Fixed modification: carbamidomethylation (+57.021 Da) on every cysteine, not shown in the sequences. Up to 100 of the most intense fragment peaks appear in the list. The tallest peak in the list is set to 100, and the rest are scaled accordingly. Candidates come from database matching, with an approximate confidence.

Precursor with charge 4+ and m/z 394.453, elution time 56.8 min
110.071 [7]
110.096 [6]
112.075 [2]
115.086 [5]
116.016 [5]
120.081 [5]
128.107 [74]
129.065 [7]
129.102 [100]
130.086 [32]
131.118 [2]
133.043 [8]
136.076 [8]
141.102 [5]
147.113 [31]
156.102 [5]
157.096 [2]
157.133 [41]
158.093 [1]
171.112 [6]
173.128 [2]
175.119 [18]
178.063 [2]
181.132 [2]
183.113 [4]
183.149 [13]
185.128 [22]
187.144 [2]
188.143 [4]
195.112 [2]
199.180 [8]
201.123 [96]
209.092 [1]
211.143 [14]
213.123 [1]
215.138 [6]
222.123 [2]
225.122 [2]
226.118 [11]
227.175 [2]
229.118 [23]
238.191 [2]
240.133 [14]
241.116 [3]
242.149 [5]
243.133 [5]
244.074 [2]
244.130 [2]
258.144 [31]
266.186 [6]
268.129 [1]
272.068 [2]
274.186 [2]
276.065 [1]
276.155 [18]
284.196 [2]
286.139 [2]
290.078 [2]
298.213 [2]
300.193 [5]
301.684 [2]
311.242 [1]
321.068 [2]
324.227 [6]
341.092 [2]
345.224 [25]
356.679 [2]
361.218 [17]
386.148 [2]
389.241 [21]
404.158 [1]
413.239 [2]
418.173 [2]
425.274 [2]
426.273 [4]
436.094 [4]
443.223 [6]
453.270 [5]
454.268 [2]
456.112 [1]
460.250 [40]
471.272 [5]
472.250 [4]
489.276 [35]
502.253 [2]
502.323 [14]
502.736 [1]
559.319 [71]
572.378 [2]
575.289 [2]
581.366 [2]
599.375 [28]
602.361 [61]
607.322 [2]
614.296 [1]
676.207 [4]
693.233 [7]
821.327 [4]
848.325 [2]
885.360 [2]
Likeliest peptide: (ac)-LKECCDKPLLEK
Confidence: 90%
Modifications: acetylation on the N-terminus
Formula: C67H115N17O22S2
Monoisotopic mass: 1573.7844 Da
Intensity explained: 37%
Bonds covered: 9 of 11
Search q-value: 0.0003
Peak assignments: 147.113 (y1) | 276.155 (y2) | 389.241 (y3) | 502.323 (y4) | 599.375 (y5) | 300.193 (y5++) | 156.102 (b1) | 284.196 (b2) | 413.239 (b3) | 848.325 (b6) | 129.102 (y1-H2O) | 130.086 (y1-NH3) | 258.144 (y2-H2O) | 581.366 (y5-H2O) | 266.186 (b2-H2O) | 128.107 (a1) | 324.227 (internal-PLL) | 404.158 (internal-CDK) | 418.173 (internal-KEC) | 436.094 (internal-CCD) | 453.270 (internal-PLLE) | 454.268 (internal-DKPL) | 133.043 (imm. C(cam))

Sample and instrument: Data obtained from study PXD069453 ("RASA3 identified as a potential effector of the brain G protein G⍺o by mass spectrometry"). Organism(s): Mus musculus. Sample details: material: whole brain lysate immunoprecipitate; treatment: anti-Gαo IP, GDP; dose: 100 µM nucleotide; extract: gel plug in-gel tryptic digest. The enzyme used for digestion was trypsin. Acquisition was done on Q Exactive Plus.